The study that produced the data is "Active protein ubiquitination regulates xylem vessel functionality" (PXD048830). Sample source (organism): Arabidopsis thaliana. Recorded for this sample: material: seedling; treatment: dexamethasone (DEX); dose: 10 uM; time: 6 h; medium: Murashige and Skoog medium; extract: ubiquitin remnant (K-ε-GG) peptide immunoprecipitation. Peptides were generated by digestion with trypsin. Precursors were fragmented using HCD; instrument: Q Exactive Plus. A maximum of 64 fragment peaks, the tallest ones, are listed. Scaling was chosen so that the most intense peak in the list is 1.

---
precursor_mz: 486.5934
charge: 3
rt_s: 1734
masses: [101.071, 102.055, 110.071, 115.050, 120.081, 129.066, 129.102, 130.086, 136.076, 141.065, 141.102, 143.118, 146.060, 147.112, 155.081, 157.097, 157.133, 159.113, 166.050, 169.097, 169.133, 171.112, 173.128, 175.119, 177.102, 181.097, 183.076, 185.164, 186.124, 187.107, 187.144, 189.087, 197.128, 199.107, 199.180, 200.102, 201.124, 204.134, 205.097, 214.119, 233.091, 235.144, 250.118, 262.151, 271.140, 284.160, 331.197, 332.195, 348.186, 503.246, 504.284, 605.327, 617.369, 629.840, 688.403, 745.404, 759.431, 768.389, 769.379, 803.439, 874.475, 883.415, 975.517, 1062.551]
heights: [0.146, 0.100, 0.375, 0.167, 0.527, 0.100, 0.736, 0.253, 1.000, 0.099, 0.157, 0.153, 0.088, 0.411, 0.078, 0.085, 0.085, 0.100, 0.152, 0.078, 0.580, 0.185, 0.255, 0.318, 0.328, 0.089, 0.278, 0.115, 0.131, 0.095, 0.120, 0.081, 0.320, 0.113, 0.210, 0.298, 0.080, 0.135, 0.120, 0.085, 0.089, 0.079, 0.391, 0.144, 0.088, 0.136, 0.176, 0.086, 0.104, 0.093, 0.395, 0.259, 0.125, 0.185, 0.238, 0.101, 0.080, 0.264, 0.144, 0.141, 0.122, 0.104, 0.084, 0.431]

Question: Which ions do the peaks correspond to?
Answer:
- 175.119: y1 +R
- 262.151: y2 +S
- 504.284: y3 +K[GG]
- 617.369: y4 +L
- 688.403: y5 +A
- 803.439: y6 +D
- 874.475: y7 +A
- 975.517: y8 +T
- 1062.551: y9 +S
- 629.840: y11++ +PV
- 200.102: b2 +AQ
- 183.076: b2-NH3
- 284.160: PVS internal
- 101.071: Q immonium

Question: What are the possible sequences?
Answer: AQPVSTADALK[GG]SR [very high, 99%]

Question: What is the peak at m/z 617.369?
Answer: m/z 617.369, ion y4, the last 4 residues (LKSR), charge 1+.